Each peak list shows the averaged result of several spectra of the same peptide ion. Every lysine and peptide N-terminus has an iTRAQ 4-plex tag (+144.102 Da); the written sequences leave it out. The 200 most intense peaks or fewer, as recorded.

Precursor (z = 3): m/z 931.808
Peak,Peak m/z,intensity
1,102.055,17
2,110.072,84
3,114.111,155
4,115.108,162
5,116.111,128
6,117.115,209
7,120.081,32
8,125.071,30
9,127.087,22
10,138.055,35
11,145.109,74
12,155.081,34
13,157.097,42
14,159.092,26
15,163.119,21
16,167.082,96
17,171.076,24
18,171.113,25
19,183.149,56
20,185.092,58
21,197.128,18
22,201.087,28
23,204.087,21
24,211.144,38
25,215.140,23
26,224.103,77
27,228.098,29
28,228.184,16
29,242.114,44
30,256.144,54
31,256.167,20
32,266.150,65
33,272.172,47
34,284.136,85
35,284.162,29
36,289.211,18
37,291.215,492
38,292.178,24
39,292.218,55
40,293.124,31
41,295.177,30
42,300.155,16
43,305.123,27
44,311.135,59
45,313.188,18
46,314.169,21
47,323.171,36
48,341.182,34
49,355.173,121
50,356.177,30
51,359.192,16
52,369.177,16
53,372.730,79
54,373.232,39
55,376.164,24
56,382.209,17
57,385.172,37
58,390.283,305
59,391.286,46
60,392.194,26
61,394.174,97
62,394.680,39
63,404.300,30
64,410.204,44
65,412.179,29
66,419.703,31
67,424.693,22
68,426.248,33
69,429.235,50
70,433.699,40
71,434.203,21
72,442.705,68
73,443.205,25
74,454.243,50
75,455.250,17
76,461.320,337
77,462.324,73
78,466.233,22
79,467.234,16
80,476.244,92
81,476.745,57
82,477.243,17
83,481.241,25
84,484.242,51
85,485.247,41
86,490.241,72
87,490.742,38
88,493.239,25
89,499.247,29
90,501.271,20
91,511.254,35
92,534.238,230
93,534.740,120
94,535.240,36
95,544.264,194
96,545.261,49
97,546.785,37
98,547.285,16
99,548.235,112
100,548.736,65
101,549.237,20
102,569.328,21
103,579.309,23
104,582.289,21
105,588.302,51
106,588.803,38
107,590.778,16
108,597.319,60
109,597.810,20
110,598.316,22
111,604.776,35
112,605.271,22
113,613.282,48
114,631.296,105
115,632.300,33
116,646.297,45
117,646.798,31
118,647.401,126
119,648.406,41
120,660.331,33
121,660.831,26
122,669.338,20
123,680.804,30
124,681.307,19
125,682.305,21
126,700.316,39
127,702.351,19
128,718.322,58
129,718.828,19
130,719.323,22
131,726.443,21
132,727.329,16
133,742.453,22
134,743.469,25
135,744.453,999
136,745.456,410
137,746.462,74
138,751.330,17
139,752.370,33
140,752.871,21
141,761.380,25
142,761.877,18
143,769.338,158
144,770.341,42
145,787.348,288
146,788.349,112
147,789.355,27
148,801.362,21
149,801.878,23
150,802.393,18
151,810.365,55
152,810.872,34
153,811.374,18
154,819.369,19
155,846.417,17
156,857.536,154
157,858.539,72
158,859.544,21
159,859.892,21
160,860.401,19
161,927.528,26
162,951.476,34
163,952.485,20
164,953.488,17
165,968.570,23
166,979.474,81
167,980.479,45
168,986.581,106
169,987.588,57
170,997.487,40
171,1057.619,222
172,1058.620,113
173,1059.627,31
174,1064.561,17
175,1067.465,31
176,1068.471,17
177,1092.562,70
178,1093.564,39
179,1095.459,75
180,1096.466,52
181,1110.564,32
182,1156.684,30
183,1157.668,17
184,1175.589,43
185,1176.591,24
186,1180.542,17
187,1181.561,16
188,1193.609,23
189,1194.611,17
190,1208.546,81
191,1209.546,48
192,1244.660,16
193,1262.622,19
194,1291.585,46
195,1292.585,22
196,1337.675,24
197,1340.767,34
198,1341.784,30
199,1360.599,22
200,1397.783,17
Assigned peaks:
291.215: y1
390.283: y2
461.320: y3
647.401: y4
744.453: y5
372.730: y5++
857.536: y6
986.581: y7
1057.619: y8
1156.684: y9
1340.767: y11
1397.783: y12
292.178: b1
429.235: b2
544.264: b3
631.296: b4
718.322: b5
1095.459: b8
548.235: b8++
1208.546: b9
604.776: b9++
727.329: b12++
819.369: b14++
968.570: y7-H2O
613.282: b4-H2O
700.316: b5-H2O
787.348: b6-H3PO4
394.174: b6-H3PO4++
442.705: b7-H3PO4++
997.487: b8-H3PO4
499.247: b8-H3PO4++
1110.564: b9-H3PO4
1291.585: b10-H2O
646.297: b10-H2O++
810.365: b14-H2O++
859.892: b15-H2O++
1067.465: a8
1180.542: a9
127.087: internal GP-CO
155.081: internal GP
157.097: internal PS-CO
167.082: internal PS-H2O
171.113: internal VA
183.149: internal PL-CO
185.092: internal PS
197.128: internal LT-H2O
201.087: internal AE
211.144: internal PL
215.140: internal LT
224.103: internal SGP-H2O
242.114: internal SGP
256.144: internal PW-CO
266.150: internal PSV-H2O
284.136: internal PW
284.162: internal PSV
300.155: internal VAE
314.169: internal AEL
341.182: internal GPSV
355.173: internal PWA
359.192: internal LTSG
454.243: internal PWAV
484.242: internal PSVAE
569.328: internal PLLTSG
597.319: internal PSVAEL
102.055: imm E
110.072: imm H
120.081: imm F
159.092: imm W
145.109: cleaved tag
114.111: tag reporter
115.108: tag reporter
116.111: tag reporter
117.115: tag reporter
292.218: y1 isotope
356.177: internal PWA isotope
373.232: y5++ isotope
391.286: y2 isotope
394.680: b6-H3PO4++ isotope
443.205: b7-H3PO4++ isotope
455.250: internal PWAV isotope
462.324: y3 isotope
545.261: b3 isotope
548.736: b8++ isotope
549.237: b8++ 2nd isotope
598.316: internal PSVAEL isotope
605.271: b9++ isotope
632.300: b4 isotope
646.798: b10-H2O++ isotope
648.406: y4 isotope
719.323: b5 isotope
745.456: y5 isotope
746.462: y5 2nd isotope
788.349: b6-H3PO4 isotope
789.355: b6-H3PO4 2nd isotope
810.872: b14-H2O++ isotope
811.374: b14-H2O++ 2nd isotope
858.539: y6 isotope
859.544: y6 2nd isotope
860.401: b15-H2O++ isotope
987.588: y7 isotope
1058.620: y8 isotope
1059.627: y8 2nd isotope
1068.471: a8 isotope
1096.466: b8 isotope
1181.561: a9 isotope
1209.546: b9 isotope
1292.585: b10-H2O isotope
1341.784: y11 isotope
Likeliest peptide: FHDSSS(ph)PLLTSGPSVAELPWAVK
Confidence: 0.95
PTMs: phosphorylation on S6
Calculated monoisotopic mass: 2792.4030 Da
Order not fixed by the main ion series: S6-L8, T10-S11, P13-S14

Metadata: Species of origin: Mus musculus. Acquired with HCD fragmentation.